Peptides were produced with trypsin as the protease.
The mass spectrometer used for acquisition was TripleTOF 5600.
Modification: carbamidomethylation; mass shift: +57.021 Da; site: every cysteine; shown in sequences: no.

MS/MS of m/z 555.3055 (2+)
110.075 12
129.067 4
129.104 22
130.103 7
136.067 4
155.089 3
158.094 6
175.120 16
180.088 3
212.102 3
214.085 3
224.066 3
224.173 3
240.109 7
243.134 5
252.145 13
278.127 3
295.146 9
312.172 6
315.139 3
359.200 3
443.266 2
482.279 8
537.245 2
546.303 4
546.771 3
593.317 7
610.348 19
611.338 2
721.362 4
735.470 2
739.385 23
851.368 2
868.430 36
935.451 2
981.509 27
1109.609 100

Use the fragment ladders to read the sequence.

Precursor neutral mass is 1108.596 Da (m/z 555.3055, charge state 2+).

y ladder from the C-terminus, baseline water + proton = 19.018:
y1 175.120: +156.102 = R
y 482.279: +307.159 = residues not identified by this step
y 610.348: +128.069 = Q
y 739.385: +129.037 = E
y 868.430: +129.045 = E
y 981.509: +113.079 = L/I
The last y ion falls 128.09 short of MH+, which corresponds to K

Combined: KLEEQ[307.159]R. These steps give only the mass of each gap. Mass does not tell L from I, so L stands for either.

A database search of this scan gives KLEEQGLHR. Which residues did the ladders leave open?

307.159 = GLH (calculated 307.164)
The peptide's calculated mass is 1108.599 Da.

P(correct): 99%
What each peak is:
y1 175.12
y4 482.28
y5 610.35
y6 739.39
y7 868.43
y8 981.51
y1-NH3 158.09
y2-NH3 295.15
y5-NH3 593.32
y6-H2O 721.36
b2-H2O 224.17
precursor-H2O(2+) 546.30
precursor 1109.61
internal LE 243.13